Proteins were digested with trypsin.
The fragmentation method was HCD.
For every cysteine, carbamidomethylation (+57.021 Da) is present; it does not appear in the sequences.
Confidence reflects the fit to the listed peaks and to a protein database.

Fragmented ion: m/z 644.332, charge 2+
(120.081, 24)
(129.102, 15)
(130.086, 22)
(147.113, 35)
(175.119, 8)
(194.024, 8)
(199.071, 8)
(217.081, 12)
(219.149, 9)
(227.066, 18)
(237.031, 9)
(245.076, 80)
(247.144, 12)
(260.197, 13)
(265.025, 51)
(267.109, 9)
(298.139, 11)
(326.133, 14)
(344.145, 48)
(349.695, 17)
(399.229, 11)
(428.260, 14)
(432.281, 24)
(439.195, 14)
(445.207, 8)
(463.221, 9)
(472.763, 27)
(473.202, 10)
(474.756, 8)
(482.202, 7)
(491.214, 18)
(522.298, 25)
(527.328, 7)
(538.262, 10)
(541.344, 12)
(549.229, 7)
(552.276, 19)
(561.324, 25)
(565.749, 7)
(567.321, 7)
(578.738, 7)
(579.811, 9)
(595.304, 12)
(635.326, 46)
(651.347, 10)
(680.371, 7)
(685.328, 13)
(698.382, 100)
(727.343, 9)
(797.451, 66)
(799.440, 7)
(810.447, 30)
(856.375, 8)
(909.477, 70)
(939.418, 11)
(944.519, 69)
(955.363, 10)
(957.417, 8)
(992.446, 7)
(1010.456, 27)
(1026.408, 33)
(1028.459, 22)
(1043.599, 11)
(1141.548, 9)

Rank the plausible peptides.
* EDVFVHQ[+0.9840]TAIK, 0.99

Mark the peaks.
y1 (147.113), y2 (260.197), y4 (432.281), y5 (561.324), y6 (698.382), y6^2+ (349.695), y7 (797.451), y7^2+ (399.229), y8 (944.519), y8^2+ (472.763), y9^2+ (522.298), y10^2+ (579.811), b2 (245.076), b3 (344.145), b4 (491.214), b6 (727.343), b7 (856.375), b9 (1028.459), b10 (1141.548), y1-H2O (129.102), y1-NH3 (130.086), y6-H2O (680.371), b2-H2O (227.066), b3-H2O (326.133), b4-H2O (473.202), b8-H2O (939.418), b9-H2O (1010.456), a2 (217.081), a4 (463.221), prec-H2O^2+ (635.326), VF-CO internal (219.149), VF internal (247.144), HQ[+0.9840] internal (267.109), HQ[+0.9840]TA internal (439.195), Imm-F (120.081)

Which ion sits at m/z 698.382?
The ion y6 gives the peak at m/z 698.382; it corresponds to the last 6 residues (HQTAIK), charge 1+.

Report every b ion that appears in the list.
b2, b3, b4, b6, b7, b9 and b10.

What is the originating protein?
Y-box-binding protein 1 (YBX1, P67809), residues 82 to 92 (shared; other genes: 2).

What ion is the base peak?
Identity of m/z 698.382: y6 - the last 6 residues (HQTAIK), charge 1+.